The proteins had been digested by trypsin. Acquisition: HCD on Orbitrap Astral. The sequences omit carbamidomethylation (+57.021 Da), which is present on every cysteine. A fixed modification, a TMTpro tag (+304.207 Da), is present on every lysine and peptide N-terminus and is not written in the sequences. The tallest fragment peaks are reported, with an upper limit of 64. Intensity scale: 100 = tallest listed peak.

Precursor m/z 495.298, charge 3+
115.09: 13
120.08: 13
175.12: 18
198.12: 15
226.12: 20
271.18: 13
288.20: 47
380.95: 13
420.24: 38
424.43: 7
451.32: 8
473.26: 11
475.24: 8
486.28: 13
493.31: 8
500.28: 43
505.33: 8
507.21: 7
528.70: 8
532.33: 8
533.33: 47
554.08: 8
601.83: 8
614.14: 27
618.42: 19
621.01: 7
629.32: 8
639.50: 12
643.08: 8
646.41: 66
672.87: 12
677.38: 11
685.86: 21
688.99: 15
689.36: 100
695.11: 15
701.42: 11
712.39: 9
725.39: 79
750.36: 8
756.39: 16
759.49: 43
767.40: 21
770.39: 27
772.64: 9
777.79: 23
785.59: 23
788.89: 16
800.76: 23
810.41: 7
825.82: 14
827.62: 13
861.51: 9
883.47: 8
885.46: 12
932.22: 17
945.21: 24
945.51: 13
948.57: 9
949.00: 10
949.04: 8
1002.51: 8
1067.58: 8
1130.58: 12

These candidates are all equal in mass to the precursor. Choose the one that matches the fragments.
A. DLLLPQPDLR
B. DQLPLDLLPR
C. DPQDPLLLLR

Best fit: A

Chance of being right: 99%
Labelled peaks: 175.12 y1; 271.18 y2-NH3; 288.20 y2; 420.24 b1; 500.28 y4; 505.33 a2; 533.33 b2; 618.42 a3; 646.41 b3; 725.39 y6; 759.49 b4